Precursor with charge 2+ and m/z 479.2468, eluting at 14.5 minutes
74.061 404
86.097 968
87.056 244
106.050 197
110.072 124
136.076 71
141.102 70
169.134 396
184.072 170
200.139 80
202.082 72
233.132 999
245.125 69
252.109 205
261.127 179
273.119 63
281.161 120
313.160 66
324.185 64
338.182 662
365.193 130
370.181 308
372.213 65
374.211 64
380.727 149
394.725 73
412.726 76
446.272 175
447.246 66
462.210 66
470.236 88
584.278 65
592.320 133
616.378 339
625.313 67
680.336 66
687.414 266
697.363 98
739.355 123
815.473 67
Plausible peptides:
#1 M(+15.99)IINHNIS - confident, 99%
PTMs: oxidation on M1; Formula: C40H68N12O13S; Precursor error: +4.3 ppm; Explained intensity: 53%; Cleavages seen: 6 of 7; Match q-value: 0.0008; Source protein: Flagellin (fla, L7VMT1); Position in protein: 1-8; Protein's organism: Thermoclostridium stercorarium; Peptide ends: one end was not made by the enzyme; Stretches of unproven order: M1-I2
Assignments: 233.13 a2, 86.10 immonium L/I, 370.18 b6++, 87.06 immonium N, 252.11 internal NH, 106.05 y1, 261.13 b2, 365.19 internal INH, 110.07 immonium H, 739.36 b6, 697.36 y6, 470.24 y4, 625.31 b5, 313.16 b5++, 447.25 parent-CH4SO++, 680.34 y6-NH3, 584.28 y5, 374.21 b3

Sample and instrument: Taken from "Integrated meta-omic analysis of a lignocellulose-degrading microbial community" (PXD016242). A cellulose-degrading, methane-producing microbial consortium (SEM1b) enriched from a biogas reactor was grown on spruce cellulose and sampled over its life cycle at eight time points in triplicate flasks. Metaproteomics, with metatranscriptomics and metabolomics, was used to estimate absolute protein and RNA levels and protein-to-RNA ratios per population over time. Experimental condition: organism: SEM1b microbial consortium (Ruminiclostridium thermocellum, Coprothermobacter proteolyticus, Methanothermobacter thermautotrophicus and others); material: cells from culture; medium: spruce cellulose medium; time: 38 h. Proteins were digested with trypsin. Acquired on Q Exactive with HCD.